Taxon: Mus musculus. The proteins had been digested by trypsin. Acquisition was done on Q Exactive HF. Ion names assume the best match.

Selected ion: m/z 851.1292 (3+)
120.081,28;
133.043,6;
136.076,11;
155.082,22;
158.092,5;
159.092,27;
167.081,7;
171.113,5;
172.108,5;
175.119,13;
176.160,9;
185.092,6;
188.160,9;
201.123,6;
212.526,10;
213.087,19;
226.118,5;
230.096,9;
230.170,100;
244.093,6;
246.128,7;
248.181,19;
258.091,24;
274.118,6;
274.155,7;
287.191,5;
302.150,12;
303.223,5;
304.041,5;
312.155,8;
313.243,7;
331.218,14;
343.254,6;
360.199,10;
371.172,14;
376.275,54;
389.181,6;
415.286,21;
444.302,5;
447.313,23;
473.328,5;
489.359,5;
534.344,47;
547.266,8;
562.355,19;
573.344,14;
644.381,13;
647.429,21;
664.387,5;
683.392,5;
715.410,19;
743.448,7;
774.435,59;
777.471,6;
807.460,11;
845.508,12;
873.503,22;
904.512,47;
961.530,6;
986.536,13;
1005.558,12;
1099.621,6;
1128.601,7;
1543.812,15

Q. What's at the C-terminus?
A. Lysine (K)

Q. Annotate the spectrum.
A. y_1 at 376.275, y_2 at 447.313, y_3 at 534.344, y_4 at 647.429, y_5 at 807.460, y_6 at 904.512, y_7 at 1005.558, b_2 at 415.286, b_3 at 562.355, b_5 at 774.435, b_6 at 873.503, a_6 at 845.508, int(PG) at 155.082, int(PD-CO) at 185.092, int(VT) at 201.123, int(PD) at 213.087, int(PC(+57.02)-CO) at 230.096, int(PC(+57.02)) at 258.091, int(SW) at 274.118, int(PGF) at 302.150, int(PDV) at 312.155, int(PC(+57.02)I) at 371.172, int(PGFS) at 389.181, imm F at 120.081, imm C(cam) at 133.043, imm W at 159.092, cleaved tag at 230.170

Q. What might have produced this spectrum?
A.
* GK(+229.16)FPDVPGFSWVTPC(+57.02)ISAK(+229.16) | almost certain

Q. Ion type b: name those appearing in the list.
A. b2, b3, b5 and b6.

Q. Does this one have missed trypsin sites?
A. Missed sites: 1, after K2.

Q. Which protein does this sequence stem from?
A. Arginase-1 (Arg1, Q61176), residues 154 to 172.